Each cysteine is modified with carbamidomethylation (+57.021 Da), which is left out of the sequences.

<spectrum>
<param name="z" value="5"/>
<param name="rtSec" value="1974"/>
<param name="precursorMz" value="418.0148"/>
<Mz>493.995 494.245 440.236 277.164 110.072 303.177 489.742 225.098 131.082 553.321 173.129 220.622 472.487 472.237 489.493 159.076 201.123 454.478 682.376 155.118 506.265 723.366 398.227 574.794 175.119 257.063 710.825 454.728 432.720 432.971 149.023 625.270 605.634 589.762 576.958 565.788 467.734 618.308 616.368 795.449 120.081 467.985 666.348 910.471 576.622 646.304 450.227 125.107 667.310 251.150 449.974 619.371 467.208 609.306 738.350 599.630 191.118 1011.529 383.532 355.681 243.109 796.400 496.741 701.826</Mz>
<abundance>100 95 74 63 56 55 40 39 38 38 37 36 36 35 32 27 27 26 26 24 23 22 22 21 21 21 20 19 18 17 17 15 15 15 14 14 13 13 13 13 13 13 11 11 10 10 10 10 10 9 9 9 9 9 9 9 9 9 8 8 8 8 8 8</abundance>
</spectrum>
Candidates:
1. LSASHNQLSHTDLELHQR - 99%
Theoretical neutral mass: 2085.0352 Da
From protein: DISP complex protein LRCH3 (LRCH3, Q96II8)
Species: Homo sapiens
Observed mass: 2085.038 Da
Order taken from the database: L1-S2, H5-Q7, L13-E14
Peak annotations:
  110.072 immonium H
  131.082 internal SA-CO
  159.076 internal SA
  173.129 a2
  175.119 y1
  201.123 b2
  220.622 y3^2
  225.098 internal SH
  243.109 internal NQ
  251.150 internal LH
  277.164 y4^2
  303.177 y2
  383.532 y9^3
  398.227 y6^2
  440.236 y3
  506.265 y8^2
  553.321 y4
  565.788 y9-H2O^2
  574.794 y9^2
  576.622 y14^3
  576.958 y14^3 isotope
  605.634 y15^3
  609.306 y10-H2O^2
  618.308 y10^2
  646.304 b12^2
  738.350 b7
  795.449 y6
  910.471 y7
  1011.529 y8

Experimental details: In terms of species, the sample is from Homo sapiens. Fragmentation | HCD.